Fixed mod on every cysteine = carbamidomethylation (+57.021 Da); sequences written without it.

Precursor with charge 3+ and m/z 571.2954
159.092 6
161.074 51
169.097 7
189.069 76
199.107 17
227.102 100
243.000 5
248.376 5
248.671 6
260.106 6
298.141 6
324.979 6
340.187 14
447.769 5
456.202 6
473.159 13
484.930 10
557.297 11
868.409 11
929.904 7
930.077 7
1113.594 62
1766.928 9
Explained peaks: 1113.59 [y9]; 557.30 [y9 2+]; 484.93 [y12 3+]; 189.07 [b2]; 260.11 [b3]; 161.07 [a2]; 169.10 [int. AP]; 199.11 [int. PE-CO]; 227.10 [int. PE]; 298.14 [int. APE]; 340.19 [int. PEL]
Candidate sequences:
#1 GMAPELPEDLYHLVK 0.60
Measured neutral mass: 1710.864 Da

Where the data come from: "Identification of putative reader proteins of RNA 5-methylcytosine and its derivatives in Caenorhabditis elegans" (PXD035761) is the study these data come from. The sample under study is from Caenorhabditis elegans. Recorded for this sample: material: whole worm lysate, RNA bait pulldown; time: gravid adult; medium: NGM plates with E. coli HB101. Protease for the digest: trypsin. The instrument in this experiment was Q Exactive. Processing: isotope clusters collapsed and converted to charge 1; other peaks left as measured.